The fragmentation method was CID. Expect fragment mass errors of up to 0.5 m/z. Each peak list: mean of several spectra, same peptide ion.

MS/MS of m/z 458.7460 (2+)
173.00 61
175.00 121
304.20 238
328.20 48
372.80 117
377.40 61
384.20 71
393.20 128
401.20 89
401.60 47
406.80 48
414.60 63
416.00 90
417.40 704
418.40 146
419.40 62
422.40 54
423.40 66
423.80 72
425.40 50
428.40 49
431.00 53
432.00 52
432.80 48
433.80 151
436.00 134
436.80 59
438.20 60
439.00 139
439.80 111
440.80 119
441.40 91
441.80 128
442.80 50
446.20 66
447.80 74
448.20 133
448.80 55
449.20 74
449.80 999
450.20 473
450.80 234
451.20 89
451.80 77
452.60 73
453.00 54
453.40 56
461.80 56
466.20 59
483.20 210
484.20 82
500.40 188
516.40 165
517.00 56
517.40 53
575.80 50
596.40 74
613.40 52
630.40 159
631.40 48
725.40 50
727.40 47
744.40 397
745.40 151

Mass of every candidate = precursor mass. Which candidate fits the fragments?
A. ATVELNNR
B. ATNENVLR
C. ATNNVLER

C, peptide ATNNVLER. b and y ions matched to peaks: 7 for A, 7 for B and 12 for C.

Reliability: 0.99
Peak assignments: [(304.20, "y2"), (417.40, "y3"), (516.40, "y4"), (630.40, "y5"), (744.40, "y6"), (372.80, "y6++"), (401.20, "b4"), (500.40, "b5"), (727.40, "y6-NH3"), (384.20, "b4-NH3"), (483.20, "b5-NH3"), (596.40, "b6-NH3"), (725.40, "b7-NH3"), (449.80, "parent-H2O++"), (418.40, "y3 iso1"), (484.20, "b5-NH3 iso1"), (631.40, "y5 iso1"), (745.40, "y6 iso1")]